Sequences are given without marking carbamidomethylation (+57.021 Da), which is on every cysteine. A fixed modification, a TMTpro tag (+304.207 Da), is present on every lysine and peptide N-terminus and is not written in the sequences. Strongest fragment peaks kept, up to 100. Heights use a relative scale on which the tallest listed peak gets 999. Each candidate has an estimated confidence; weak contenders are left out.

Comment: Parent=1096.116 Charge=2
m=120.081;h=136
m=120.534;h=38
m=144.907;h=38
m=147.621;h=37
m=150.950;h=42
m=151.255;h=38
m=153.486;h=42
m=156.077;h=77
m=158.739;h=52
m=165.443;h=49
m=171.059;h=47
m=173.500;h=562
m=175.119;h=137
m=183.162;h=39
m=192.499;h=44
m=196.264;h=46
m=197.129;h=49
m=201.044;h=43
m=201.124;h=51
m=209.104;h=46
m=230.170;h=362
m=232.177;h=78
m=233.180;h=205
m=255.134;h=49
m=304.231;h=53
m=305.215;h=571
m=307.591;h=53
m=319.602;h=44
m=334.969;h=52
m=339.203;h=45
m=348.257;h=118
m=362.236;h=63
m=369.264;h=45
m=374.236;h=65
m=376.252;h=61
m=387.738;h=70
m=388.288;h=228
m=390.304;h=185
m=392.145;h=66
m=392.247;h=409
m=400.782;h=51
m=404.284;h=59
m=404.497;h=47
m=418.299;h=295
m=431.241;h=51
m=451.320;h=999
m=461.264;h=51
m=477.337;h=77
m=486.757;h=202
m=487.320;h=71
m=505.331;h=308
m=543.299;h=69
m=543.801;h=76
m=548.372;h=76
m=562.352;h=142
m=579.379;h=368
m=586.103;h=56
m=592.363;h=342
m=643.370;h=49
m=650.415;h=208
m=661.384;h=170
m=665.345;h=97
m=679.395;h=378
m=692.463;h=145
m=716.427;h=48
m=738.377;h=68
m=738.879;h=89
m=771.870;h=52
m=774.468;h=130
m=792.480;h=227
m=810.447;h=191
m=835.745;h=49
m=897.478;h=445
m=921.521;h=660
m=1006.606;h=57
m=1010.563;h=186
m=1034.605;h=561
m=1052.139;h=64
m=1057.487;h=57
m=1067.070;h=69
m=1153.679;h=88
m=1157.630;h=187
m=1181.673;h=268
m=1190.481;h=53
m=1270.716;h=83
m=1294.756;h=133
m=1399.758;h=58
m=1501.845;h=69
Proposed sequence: SLSSLELFLSCAQK (0.99)
PTMs: only the fixed ones
Molecular formula: C85[13C]14H165N19[15N]4O29S
Cleavages seen: 13 of 13
Source protein: Coiled-coil domain-containing protein 91 (Ccdc91, Q6AY97)
Location: 415-428
Species: Rattus norvegicus
Precursor neutral mass: 2190.217 Da
Ion assignments:
| m/z | ion |
|---|---|
| 451.320 | y1 |
| 579.379 | y2 |
| 650.415 | y3 |
| 810.447 | y4 |
| 897.478 | y5 |
| 1010.563 | y6 |
| 1157.630 | y7 |
| 1270.716 | y8 |
| 1399.758 | y9 |
| 392.247 | b1 |
| 505.331 | b2 |
| 592.363 | b3 |
| 679.395 | b4 |
| 792.480 | b5 |
| 921.521 | b6 |
| 1034.605 | b7 |
| 1181.673 | b8 |
| 1294.756 | b9 |
| 562.352 | y2-NH3 |
| 487.320 | b2-H2O |
| 661.384 | b4-H2O |
| 774.468 | b5-H2O |
| 477.337 | a2 |
| 1006.606 | a7 |
| 1153.679 | a8 |
| 201.124 | int. LS |
| 120.081 | F immonium |
| 305.215 | tag ion |

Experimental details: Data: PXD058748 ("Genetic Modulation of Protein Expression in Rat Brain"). The sample derives from Rattus norvegicus. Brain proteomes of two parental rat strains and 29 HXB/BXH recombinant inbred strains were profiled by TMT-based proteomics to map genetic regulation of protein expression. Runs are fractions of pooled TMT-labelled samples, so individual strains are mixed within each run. Experimental condition: material: whole brain. The digestion used trypsin. Data were collected with HCD fragmentation on Orbitrap Fusion.